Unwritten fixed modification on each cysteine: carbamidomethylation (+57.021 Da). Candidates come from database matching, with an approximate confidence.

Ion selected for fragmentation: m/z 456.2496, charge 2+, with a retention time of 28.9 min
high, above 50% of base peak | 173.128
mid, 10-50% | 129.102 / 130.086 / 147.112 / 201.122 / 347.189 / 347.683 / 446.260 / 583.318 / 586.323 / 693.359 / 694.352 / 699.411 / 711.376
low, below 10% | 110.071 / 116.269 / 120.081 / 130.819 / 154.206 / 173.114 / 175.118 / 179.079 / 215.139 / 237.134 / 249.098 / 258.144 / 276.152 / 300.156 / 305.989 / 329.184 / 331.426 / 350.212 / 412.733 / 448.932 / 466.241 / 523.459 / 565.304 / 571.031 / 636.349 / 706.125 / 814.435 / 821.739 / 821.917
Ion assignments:
ion	m/z
Imm-H	110.07
y1-H2O	129.10
y1-NH3	130.09
y1	147.11
a2	173.13
b2	201.12
internal HV	237.13
y2-H2O	258.14
y2	276.15
internal VAE	300.16
b3	329.18
y3	347.19
y6-NH3(2+)	347.68
y7(2+)	412.73
y4	446.26
b4	466.24
b5	565.30
y5	583.32
b6	636.35
y6-H2O	693.36
y6-NH3	694.35
y6	711.38
Best candidate: SLQHVAEK
Match confidence: high, 99%
Mods: none; Monoisotopic mass: 910.4872 Da; Precursor mass error: -2.8 ppm; Bonds covered: 7 of 7; Observed mass: 910.485 Da; Order not fixed by the main ion series: none

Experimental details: Sample organism: Homo sapiens. MS2 fragmentation method: HCD.